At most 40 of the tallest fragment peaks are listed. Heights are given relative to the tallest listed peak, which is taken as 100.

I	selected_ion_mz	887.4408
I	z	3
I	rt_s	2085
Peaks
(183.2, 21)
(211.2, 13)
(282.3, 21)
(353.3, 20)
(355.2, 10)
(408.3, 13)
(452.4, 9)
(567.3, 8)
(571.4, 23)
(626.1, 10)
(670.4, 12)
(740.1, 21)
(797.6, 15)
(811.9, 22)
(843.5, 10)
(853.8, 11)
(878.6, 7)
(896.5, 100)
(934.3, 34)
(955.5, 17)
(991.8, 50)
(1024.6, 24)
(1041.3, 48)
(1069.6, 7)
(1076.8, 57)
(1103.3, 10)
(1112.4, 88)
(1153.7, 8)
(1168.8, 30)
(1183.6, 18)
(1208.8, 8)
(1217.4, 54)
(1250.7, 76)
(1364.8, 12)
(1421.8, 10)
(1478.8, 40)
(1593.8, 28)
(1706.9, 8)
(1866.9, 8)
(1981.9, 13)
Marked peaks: 408.3 -> y4, 571.4 -> y5 +Y, 670.4 -> y6 +V, 896.5 -> y8 +PE, 1024.6 -> y9 +K, 1153.7 -> y10 +E, 1250.7 -> y11 +P, 626.1 -> y11++, 1364.8 -> y12 +N, 1421.8 -> y13 +G, 1478.8 -> y14 +G, 740.1 -> y14++, 1593.8 -> y15 +N[Deamidated], 797.6 -> y15++, 1706.9 -> y16 +L, 853.8 -> y16++, 1866.9 -> y17 +C[Carbamidomethyl], 934.3 -> y17++, 1981.9 -> y18 +D, 991.8 -> y18++, 1041.3 -> y19++ +V, 1076.8 -> y20++ +A, 1112.4 -> y21++ +A, 1168.8 -> y22++ +L, 1217.4 -> y23++ +P, 811.9 -> y23+++, 878.6 -> y8-H2O, 1103.3 -> y21-H2O++
Potential peptides:
- GAVPLAAVDC[Carbamidomethyl]LN[Deamidated]GGNPEKPEVYGGFK: confident
Calculated monoisotopic mass: 2659.2952 Da; Precursor mass error: +2.0 ppm; Share of listed intensity explained: 84%; Backbone bonds with an ion: 19 of 25; Neutral mass: 2659.301 Da; Order taken from the database: G1-V3, P19-E20, G23-K26

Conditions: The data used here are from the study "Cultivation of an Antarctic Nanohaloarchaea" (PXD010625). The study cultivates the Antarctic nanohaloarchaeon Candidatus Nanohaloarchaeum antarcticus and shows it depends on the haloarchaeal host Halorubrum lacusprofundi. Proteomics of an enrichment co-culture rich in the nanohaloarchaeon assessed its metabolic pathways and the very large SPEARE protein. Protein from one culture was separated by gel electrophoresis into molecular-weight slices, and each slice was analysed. Sample details: run type: fraction series; organism: Candidatus Nanohaloarchaeum antarcticus with Halorubrum lacusprofundi (enrichment co-culture); material: cells (whole cell protein extract); extract: SDS-PAGE gel slice, in-gel trypsin digest; fraction: gel slice 95-175 kDa. The proteins underwent trypsin digestion. Acquisition was done on Orbitrap Fusion Lumos. Fragment masses are of low resolution, good to about 0.5 m/z.